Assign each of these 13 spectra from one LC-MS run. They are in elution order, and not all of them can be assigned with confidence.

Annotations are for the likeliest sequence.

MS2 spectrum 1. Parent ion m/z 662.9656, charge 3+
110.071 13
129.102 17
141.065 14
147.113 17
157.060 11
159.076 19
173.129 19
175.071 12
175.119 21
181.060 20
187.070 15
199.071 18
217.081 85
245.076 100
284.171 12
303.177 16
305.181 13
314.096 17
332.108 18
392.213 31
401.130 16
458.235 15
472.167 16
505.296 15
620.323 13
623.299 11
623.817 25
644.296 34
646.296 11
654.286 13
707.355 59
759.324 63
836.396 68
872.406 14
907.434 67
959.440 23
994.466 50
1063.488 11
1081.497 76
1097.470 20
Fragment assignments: y7 (759.32) | y6 (644.30) | y9 (959.44) | b11-H2O (1097.47) | a2 (159.08) | y1-H2O (129.10) | y1 (147.11) | y4 (458.24) | b2 (187.07) | y8 (872.41) | H immonium (110.07) | y2 (284.17)
Call: ADGTC[Propionamide]HVTTASLDGESSHK
How sure: 35%
Runners-up: something else (65%)

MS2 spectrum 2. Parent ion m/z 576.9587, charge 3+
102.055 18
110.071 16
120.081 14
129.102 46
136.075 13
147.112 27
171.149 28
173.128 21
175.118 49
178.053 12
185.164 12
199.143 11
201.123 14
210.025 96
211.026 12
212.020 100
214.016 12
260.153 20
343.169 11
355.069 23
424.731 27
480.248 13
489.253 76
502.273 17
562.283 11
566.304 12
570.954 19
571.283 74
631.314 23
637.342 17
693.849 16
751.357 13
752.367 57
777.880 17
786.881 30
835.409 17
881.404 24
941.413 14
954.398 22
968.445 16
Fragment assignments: y8^2 (489.25) | precursor-NH3^3 (571.28) | b7 (752.37) | y1 (175.12) | y14^2 (786.88) | y7^2 (424.73) | b8 (881.40) | y5-NH3 (631.31) | int. SL-CO (173.13) | y4^2 (260.15) | precursor-H2O^3 (570.95) | E immonium (102.06) | b6-H2O (637.34) | y4-NH3 (502.27) | b14^2 (777.88) | b9 (968.45) | y12^2 (693.85) | int. SL (201.12) | y8-H2O^2 (480.25) | y13^2 (751.36) | b5-H2O (566.30) | b3 (343.17)
Call: RADQLAD[Dehydrated]ESLESTRR
How sure: 15%
Runners-up: RAD[Dehydrated]QLADESLESTRR (15%); something else (70%)

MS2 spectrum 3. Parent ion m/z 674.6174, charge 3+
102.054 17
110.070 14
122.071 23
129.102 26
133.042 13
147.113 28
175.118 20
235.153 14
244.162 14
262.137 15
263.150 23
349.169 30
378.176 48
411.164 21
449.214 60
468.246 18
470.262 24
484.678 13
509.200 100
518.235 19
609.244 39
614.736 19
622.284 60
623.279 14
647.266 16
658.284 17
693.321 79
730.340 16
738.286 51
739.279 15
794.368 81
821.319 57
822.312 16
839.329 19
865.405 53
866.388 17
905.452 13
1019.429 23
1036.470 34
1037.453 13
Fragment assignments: y4 (509.20) | y7 (794.37) | y6 (693.32) | y5 (622.28) | y8 (865.41) | y10 (1036.47) | y3 (349.17) | y1 (147.11) | y1-H2O (129.10) | b11^2 (614.74) | E immonium (102.05) | y2 (262.14) | y5 M+1 (623.28) | H immonium (110.07) | C(cam) immonium (133.04) | b8-H2O^2 (484.68)
Call: [Formyl]-HLDAC[Carbamidomethyl]ETMGNATAIC[Carbamidomethyl]SDK
How sure: 40%
Runners-up: HLDAC[Carbamidomethyl]ET[Formyl]MGNATAIC[Carbamidomethyl]SDK (25%); something else (35%)

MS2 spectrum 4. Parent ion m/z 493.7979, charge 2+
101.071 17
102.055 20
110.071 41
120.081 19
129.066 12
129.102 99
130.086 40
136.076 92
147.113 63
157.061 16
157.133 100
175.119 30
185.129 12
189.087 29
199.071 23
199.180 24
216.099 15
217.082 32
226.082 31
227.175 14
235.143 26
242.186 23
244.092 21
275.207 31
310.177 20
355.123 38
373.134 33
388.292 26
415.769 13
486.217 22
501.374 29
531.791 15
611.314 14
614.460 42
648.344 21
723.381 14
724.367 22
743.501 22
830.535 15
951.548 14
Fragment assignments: y1-H2O (129.10) | y1 (147.11) | y5 (614.46) | y1-NH3 (130.09) | b4-H2O (355.12) | b4 (373.13) | b3-H2O (226.08) | y2 (275.21) | y4 (501.37) | y3 (388.29) | b5 (486.22) | y6 (743.50) | b3 (244.09) | E immonium (102.06) | b2 (157.06) | y7 (830.54) | a3 (216.10) | y7^2 (415.77) | a2 (129.07)
Call: [Formyl]-GASEIILKK
How sure: 45%
Runners-up: [Formyl]-GASEILLKK (45%)

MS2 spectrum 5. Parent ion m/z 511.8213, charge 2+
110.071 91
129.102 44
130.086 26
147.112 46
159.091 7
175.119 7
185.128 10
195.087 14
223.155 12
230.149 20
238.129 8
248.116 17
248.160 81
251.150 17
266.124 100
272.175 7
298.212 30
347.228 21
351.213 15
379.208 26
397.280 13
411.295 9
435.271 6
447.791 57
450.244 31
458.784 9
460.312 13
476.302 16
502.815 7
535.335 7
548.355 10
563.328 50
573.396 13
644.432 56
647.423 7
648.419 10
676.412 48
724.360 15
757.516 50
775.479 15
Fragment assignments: b3 (266.12) | H immonium (110.07) | y2 (248.16) | y8^2 (447.79) | y6 (644.43) | b6 (563.33) | y7 (757.52) | b7 (676.41) | y1 (147.11) | y1-H2O (129.10) | b5 (450.24) | int. LAL (298.21) | y1-NH3 (130.09) | b4 (379.21) | y3 (347.23) | y2-H2O (230.15) | b3-H2O (248.12) | int. HL (251.15) | y9^2 (476.30) | a4 (351.21) | b8 (775.48) | int. GH (195.09) | y5 (573.40) | y4 (460.31) | int. ALLV (397.28) | int. HL-CO (223.16) | int. LA (185.13) | a7 (648.42) | int. LALL (411.30) | a3 (238.13) | a6 (535.34) | precursor-H2O^2 (502.82) | int. HLAL (435.27)
Call: AGHLALLVTK
How sure: 99%
Calculated mass: 1021.6284 Da; Precursor mass error: -0.4 ppm; Cleavage: one end was not made by the enzyme

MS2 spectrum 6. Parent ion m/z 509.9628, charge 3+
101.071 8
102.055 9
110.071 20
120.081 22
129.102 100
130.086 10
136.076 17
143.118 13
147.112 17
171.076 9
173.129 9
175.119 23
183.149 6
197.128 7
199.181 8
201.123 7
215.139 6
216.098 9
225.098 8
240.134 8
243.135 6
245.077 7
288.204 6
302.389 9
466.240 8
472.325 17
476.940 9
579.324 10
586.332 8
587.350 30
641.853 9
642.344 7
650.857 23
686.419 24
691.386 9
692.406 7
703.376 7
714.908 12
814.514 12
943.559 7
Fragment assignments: y5 (587.35) | y6 (686.42) | y11^2 (650.86) | y1 (175.12) | y4 (472.33) | y12^2 (714.91) | y7 (814.51) | E immonium (102.06) | y12^3 (476.94) | y11-H2O^2 (641.85) | y10^2 (586.33) | y8 (943.56) | y11-NH3^2 (642.34) | y2 (288.20)
Call: VKEDLEKVN[Deamidated]AILR
How sure: 99%
Calculated mass: 1526.8668 Da; Precursor mass error: -0.2 ppm

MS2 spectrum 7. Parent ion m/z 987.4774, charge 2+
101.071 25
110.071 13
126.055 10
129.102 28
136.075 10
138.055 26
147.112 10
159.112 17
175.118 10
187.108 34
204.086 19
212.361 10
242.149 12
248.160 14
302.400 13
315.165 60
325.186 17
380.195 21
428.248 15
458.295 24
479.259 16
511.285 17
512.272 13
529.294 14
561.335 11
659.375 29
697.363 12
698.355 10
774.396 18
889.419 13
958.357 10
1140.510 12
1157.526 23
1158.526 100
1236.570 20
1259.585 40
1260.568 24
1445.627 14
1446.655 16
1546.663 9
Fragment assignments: y11 (1158.53) | b3 (315.17) | y12 (1259.59) | b2 (187.11) | y6 (659.38) | y1-H2O (129.10) | Q immonium (101.07) | y4 (458.30) | y12 M+1 (1260.57) | y7 (774.40) | b5-H2O (511.29) | a2 (159.11) | b4 (428.25) | y13 (1445.63) | y2 (248.16) | b5 (529.29) | b5-NH3 (512.27) | y8 (889.42) | b6-H2O (697.36) | y11-H2O (1140.51) | int. QL (242.15) | y1 (147.11) | b6-NH3 (698.36)
Call: SVQLTWTPGDDN[Deamidated]NSPITK
How sure: 90%
Runners-up: SVQLTWTPGDDNN[Deamidated]SPITK (5%)
Calculated mass: 1972.9378 Da; Precursor mass error: +1.2 ppm

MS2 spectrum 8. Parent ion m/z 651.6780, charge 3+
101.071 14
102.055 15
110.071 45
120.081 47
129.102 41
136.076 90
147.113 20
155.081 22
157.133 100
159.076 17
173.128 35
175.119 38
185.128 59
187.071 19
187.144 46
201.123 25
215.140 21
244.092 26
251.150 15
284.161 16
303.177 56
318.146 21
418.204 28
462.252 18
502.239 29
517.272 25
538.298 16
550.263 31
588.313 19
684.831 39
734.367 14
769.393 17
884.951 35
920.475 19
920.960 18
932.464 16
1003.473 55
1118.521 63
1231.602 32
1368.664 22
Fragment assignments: a2 (157.13) | Y immonium (136.08) | y11 (1118.52) | b2 (185.13) | y3 (303.18) | int. TL-CO (187.14) | H immonium (110.07) | y13^2 (684.83) | y1 (175.12) | y17^2 (884.95) | y12 (1231.60) | y4 (418.20) | int. DGA (244.09) | y5 (517.27) | y13 (1368.66) | int. TL (215.14) | y6 (588.31) | y18^2 (920.48) | y8-H2O (769.39) | int. AS (159.08) | y9-H2O (932.46) | int. HL (251.15) | Q immonium (101.07) | y14^2 (734.37)
Call: LASTLVHLGE[Dehydrated]YQAAVDGAR
How sure: 30%
Runners-up: something else (70%)

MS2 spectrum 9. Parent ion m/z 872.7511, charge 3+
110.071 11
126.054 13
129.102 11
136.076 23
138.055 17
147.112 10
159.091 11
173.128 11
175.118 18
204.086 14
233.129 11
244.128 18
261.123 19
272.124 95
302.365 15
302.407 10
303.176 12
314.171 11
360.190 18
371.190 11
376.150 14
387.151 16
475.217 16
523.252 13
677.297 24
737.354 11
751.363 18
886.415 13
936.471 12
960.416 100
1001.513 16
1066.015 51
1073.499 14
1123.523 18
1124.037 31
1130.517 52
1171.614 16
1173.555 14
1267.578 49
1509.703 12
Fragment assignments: y8 (960.42) | b3 (272.12) | y10 (1130.52) | y18^2 (1066.02) | y11 (1267.58) | y19^2 M+1 (1124.04) | y5 (677.30) | Y immonium (136.08) | int. PY (261.12) | y1 (175.12) | int. PYVYVE (751.36) | y19^2 (1123.52) | a3 (244.13) | int. PYV (360.19) | int. VDPY (475.22) | y9 (1073.50) | int. DPY (376.15) | int. PYVY (523.25) | y15^2 (886.42) | y2 (303.18) | y13 (1509.70) | int. DVV (314.17) | int. PY-CO (233.13) | H immonium (110.07) | b4 (371.19)
Call: GDVVDPYVYVEIHGIPADC[Propionamide]AEQR
How sure: 70%
Runners-up: something else (30%)

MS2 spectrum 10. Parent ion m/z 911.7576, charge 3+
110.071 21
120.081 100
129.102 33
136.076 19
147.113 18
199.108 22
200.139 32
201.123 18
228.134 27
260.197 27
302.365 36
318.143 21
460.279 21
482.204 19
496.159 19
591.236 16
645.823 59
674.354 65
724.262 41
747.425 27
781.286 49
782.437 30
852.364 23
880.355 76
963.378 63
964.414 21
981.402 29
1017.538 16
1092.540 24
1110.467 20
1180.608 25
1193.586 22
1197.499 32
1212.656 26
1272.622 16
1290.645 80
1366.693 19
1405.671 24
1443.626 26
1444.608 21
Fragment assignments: F immonium (120.08) | y12 (1290.65) | b8 (880.36) | y12^2 (645.82) | b7 (781.29) | b6 (724.26) | y1-H2O (129.10) | b11-H2O (1197.50) | b9 (981.40) | y2 (260.20) | y7 (747.43) | b13 (1443.63) | y10 (1092.54) | y13 (1405.67) | a8 (852.36) | y11 (1193.59) | int. PT (199.11) | H immonium (110.07) | y4 (460.28) | b13 M+1 (1444.61) | b10-H2O (1110.47) | b4 (496.16) | b9-H2O^2 (482.20) | int. SL (201.12) | y1 (147.11) | y12-H2O (1272.62) | b5-H2O (591.24)
Call: C[Carbamidomethyl]Q[Ammonia-loss]HSLDGVTFSLDPTESESSIAELK
How sure: 70%
Runners-up: something else (30%)

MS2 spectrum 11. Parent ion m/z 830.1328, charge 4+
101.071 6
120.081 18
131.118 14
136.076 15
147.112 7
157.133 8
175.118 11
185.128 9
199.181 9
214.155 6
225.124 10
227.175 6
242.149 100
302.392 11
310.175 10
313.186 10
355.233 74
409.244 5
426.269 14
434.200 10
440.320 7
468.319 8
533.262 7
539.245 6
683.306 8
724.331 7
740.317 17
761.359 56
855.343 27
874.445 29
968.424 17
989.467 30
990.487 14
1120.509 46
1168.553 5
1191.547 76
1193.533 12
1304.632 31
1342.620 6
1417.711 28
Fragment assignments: y9 (855.34) | F immonium (120.08) | y8 (740.32) | y10 (968.42) | Y immonium (136.08) | b12-H2O (1193.53) | y2 (310.18) | b2 (185.13) | y7 (683.31) | a2 (157.13) | b7 (724.33) | y1 (147.11) | y5 (539.25) | y14 (1342.62) | Q immonium (101.07) | y12 (1168.55)
Call: LAYSSAMLSSAESSLDFSQSSSLLN[Deamidated]GGSGGDYK
How sure: 90%
Calculated mass: 3316.4929 Da; Precursor mass error: +2.8 ppm

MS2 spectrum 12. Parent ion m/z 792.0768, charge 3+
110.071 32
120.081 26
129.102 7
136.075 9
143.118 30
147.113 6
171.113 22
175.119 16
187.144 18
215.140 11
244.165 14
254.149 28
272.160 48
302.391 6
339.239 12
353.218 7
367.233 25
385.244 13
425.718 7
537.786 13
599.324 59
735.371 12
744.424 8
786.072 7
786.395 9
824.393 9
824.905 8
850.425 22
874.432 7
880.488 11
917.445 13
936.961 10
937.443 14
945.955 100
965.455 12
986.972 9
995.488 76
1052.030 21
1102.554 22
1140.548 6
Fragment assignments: y17^2 (945.96) | y18^2 (995.49) | y5 (599.32) | b3 (272.16) | H immonium (110.07) | a2 (143.12) | b3-H2O (254.15) | F immonium (120.08) | b4-H2O (367.23) | y7 (850.43) | b2 (171.11) | y20^2 (1102.55) | y19^2 (1052.03) | int. LT-CO (187.14) | y1 (175.12) | y17-NH3^2 (937.44) | a3 (244.17) | y16^2 (917.45) | b4 (385.24) | y20^3 (735.37) | y8 (965.46) | int. LT (215.14) | precursor-NH3^3 (786.40) | y14^2 (824.39) | y18-NH3^2 (986.97) | y14^2 M+1 (824.91) | y7^2 (425.72) | precursor-H2O^3 (786.07)
Call: GLTIVGSVLEGTFLDNHPQAQR, carrying a sodium ion in place of a proton (+21.982 Da) at an undetermined site
How sure: 90%

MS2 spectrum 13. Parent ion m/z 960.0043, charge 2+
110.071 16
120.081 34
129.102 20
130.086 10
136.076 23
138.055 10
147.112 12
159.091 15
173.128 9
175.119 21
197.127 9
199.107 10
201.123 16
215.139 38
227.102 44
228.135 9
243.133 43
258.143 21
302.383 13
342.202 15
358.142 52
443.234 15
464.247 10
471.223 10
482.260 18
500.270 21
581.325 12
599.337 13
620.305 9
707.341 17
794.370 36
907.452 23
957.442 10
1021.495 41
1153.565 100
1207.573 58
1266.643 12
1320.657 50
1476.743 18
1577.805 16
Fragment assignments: y10 (1207.57) | y11 (1320.66) | b2 (243.13) | y9 (1021.50) | a2 (215.14) | y7 (794.37) | y8 (907.45) | b5 (500.27) | int. VTG (258.14) | y1-H2O (129.10) | b5-H2O (482.26) | y13 (1476.74) | y6 (707.34) | int. VT (201.12) | y14 (1577.81) | b3 (342.20) | W immonium (159.09) | b6 (599.34) | y1 (147.11) | b6-H2O (581.33) | y1-NH3 (130.09) | int. VT-CO (173.13) | y5 (620.31) | int. NL (228.14)
Call: ELVTGVLWNLSSC[Propionamide]DALK
How sure: 70%
Runners-up: something else (30%)

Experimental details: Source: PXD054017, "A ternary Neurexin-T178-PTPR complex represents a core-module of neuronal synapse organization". Species in the dataset: Mus musculus and Rattus norvegicus. Sample conditions: material: brain membrane fraction; treatment: none (input membranes); method: Q Exactive HF-X, HCD top25. For digestion, trypsin was used. Fragmented using HCD.